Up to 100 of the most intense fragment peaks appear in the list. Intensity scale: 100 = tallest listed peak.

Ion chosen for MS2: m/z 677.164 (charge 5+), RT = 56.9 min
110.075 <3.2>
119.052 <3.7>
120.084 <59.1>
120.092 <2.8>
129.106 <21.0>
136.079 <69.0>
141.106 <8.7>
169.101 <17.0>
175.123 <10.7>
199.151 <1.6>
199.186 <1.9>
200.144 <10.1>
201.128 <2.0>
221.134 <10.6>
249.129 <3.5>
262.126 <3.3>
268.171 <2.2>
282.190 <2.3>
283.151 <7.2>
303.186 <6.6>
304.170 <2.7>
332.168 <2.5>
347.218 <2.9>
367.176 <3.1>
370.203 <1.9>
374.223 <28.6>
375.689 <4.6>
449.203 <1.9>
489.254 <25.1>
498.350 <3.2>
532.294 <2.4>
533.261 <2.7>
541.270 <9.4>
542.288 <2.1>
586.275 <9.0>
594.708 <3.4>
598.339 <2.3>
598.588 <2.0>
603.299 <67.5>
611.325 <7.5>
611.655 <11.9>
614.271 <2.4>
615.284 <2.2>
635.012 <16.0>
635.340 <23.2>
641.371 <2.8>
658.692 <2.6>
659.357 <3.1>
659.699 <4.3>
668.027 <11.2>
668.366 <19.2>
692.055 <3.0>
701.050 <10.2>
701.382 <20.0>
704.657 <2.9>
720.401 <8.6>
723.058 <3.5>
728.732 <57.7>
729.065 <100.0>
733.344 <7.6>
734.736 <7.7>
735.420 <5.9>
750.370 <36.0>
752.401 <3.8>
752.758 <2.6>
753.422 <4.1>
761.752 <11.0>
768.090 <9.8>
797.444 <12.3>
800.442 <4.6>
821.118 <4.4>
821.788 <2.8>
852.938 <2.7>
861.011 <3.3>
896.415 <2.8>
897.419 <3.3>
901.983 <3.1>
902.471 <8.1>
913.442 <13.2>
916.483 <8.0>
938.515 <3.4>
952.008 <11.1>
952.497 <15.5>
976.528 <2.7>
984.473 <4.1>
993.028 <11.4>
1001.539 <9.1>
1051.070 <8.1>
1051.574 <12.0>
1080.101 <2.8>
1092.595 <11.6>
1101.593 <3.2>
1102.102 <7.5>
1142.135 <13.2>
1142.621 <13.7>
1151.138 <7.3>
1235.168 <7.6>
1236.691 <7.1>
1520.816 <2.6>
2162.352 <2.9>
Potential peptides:
1. KM[+15.9949]KETAEAYLGKKVTHAVVTVPAYFNDAQR | medium, 80%
Neutral mass: 3380.784 Da
Explained peaks:
b16 3+: 611.325
b16 3+ M+1: 611.655
b17 3+: 635.012
b18 3+: 668.027
b18 3+ M+1: 668.366
b19 3+: 701.050
b19 3+ M+1: 701.382
b20 3+: 734.736
b14 2+: 797.444
b16 2+: 916.483
b17 2+: 952.008
b18-NH3 2+: 993.028
b18 2+: 1001.539
b19 2+: 1051.070
b19 2+ M+1: 1051.574
b20-H2O 2+: 1092.595
b20 2+: 1101.593
b20 2+ M+1: 1102.102
b21-H2O 2+: 1142.135
b21-NH3 2+: 1142.621
b21 2+: 1151.138
b23 2+: 1235.168

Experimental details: The sample was taken from Homo sapiens. Fragment ions were generated by HCD.